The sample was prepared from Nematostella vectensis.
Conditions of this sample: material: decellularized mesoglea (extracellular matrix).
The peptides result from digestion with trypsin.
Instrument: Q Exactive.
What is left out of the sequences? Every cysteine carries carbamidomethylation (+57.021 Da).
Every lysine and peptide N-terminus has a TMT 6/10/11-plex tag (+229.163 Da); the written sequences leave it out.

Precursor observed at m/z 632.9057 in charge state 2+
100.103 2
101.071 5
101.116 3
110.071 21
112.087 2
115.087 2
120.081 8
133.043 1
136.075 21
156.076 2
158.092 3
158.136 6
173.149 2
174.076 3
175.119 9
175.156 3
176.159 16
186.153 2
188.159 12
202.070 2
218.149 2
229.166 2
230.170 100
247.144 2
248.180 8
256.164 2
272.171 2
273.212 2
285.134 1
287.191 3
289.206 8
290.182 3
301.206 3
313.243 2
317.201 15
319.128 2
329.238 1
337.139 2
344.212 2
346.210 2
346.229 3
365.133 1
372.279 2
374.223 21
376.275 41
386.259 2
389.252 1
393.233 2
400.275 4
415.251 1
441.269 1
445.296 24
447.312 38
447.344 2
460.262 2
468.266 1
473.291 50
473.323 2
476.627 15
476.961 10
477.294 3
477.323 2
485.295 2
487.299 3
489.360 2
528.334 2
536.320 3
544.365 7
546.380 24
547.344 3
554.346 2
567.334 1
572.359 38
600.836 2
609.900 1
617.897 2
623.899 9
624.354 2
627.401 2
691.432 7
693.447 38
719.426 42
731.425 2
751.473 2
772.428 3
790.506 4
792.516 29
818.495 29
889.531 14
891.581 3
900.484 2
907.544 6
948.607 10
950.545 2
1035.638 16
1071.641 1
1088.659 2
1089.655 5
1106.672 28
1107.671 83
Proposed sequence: SGVVFVAK
Estimated confidence: almost certain, 99%
Modified residues: only the fixed ones; Elemental formula: C54[13C]8H103N11[15N]2O14; Matched intensity: 60%; Backbone bonds with an ion: 7 of 7; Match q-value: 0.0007; From protein: Uncharacterized protein (NEMVEDRAFT_v1g20161, A7S3G3); Location: 2291-2298; Neutral mass: 1263.797 Da; Stretches of unproven order: none
Assigned peaks: [(120.08, "F immonium"), (230.17, "intact tag"), (247.14, "int VF"), (256.16, "int GVV"), (289.21, "a_1"), (317.20, "b_1"), (346.21, "int VVF"), (346.23, "a_2"), (374.22, "b_2"), (376.28, "y_1"), (445.30, "a_3"), (447.31, "y_2"), (473.29, "b_3"), (544.37, "a_4"), (546.38, "y_3"), (554.35, "b_4-H2O"), (572.36, "b_4"), (623.90, "precursor-H2O^2+"), (691.43, "a_5"), (693.45, "y_4"), (719.43, "b_5"), (792.52, "y_5"), (818.50, "b_6"), (889.53, "b_7"), (891.58, "y_6"), (948.61, "y_7")]